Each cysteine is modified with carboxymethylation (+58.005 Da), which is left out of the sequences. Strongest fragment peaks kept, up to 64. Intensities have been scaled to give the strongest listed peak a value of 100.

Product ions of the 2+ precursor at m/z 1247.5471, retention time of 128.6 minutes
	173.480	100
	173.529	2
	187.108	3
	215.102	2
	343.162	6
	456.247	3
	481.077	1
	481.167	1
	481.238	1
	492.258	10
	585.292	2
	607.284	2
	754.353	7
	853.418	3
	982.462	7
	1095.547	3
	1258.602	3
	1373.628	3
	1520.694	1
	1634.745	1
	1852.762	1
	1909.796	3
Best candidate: DVQLEGGCNFDYIEVFDGPYR
Est. probability: 0.99
Modifications: only the fixed ones; Elemental formula: C111H156N26O38S; Monoisotopic mass: 2493.0795 Da; Precursor mass error: +0.1 ppm; Share of listed intensity explained: 36%; Backbone bonds with an ion: 15 of 20; Observed mass: 2493.080 Da; Residues whose order the peaks leave open: D1-V2, G7-C8, G18-R21
Annotation:
| m/z | ion |
|---|---|
| 492.258 | y4 |
| 607.284 | y5 |
| 754.353 | y6 |
| 853.418 | y7 |
| 982.462 | y8 |
| 1095.547 | y9 |
| 1258.602 | y10 |
| 1373.628 | y11 |
| 1520.694 | y12 |
| 1634.745 | y13 |
| 1852.762 | y15 |
| 1909.796 | y16 |
| 215.102 | b2 |
| 343.162 | b3 |
| 456.247 | b4 |
| 585.292 | b5 |
| 187.108 | a2 |

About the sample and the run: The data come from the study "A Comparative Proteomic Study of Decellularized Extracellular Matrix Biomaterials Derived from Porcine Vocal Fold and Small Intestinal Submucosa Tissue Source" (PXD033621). Organism of origin: Sus scrofa. Sample conditions: material: vocal fold; treatment: decellularized. The protease here was trypsin. The instrument in this experiment was Orbitrap Fusion.